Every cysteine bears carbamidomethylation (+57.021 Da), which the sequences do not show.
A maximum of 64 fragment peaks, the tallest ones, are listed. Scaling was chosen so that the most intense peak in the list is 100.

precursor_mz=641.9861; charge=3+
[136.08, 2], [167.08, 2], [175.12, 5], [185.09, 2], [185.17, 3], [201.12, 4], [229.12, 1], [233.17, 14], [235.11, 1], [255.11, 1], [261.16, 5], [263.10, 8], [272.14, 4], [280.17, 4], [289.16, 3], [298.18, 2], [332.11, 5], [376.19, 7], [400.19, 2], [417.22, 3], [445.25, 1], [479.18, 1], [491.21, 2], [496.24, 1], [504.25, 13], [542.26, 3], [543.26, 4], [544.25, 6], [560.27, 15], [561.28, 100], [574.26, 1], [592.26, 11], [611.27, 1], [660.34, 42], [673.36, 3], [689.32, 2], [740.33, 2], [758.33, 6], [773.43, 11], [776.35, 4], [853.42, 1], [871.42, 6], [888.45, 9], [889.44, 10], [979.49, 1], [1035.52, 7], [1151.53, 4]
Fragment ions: y5 (561.28), y6 (660.34), internal-PSLFD (560.27), a2 (233.17), y4 (504.25), y7 (773.43), b5 (592.26), y8 (888.45), internal-FD (263.10), y9 (1035.52), b3 (376.19), b7-H2O (758.33), y5-NH3 (544.25), b8-H2O (871.42), y1 (175.12), b2 (261.16), internal-DDT (332.11), b10 (1151.53), internal-SL (201.12), b7 (776.35), internal-PSL-H2O (280.17), y5-H2O (543.26), y2-NH3 (272.14), y2 (289.16), internal-PSLFDL (673.36), internal-PSL (298.18), internal-PS-H2O (167.08), b4 (491.21), y3-NH3 (400.19), internal-PS (185.09), internal-ID (229.12), b5-H2O (574.26), internal-FD-CO (235.11)
Best candidate: FIDDTPSLFDLVGSQNR
Reliability: 0.99
Could also be: none
PTMs: none; Mass error: -0.5 ppm; Share of listed intensity explained: 91%; From protein: Pyruvate carboxylase (SMACR_05967, A0A8S8ZUM7); Location: 444-460; Peptide ends: one end was not made by the enzyme; Order not shown by the fragments: F1-I2, P6-S7, S14-Q15

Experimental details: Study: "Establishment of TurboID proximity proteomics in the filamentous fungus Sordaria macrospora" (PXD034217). Source species: Sordaria macrospora. Sample conditions: material: mycelium; medium: Sordaria Westergaard's medium with 50 nM biotin and 40 mg/L arginine; time: 4 days growth; treatment: biotin boost 10 µM, 30 min; extract: biotin affinity purification (Strep-Tactin). The digesting enzyme was trypsin. Acquired on Q Exactive HF. Where isotope peaks gave a fragment's charge, it was converted to its singly charged m/z.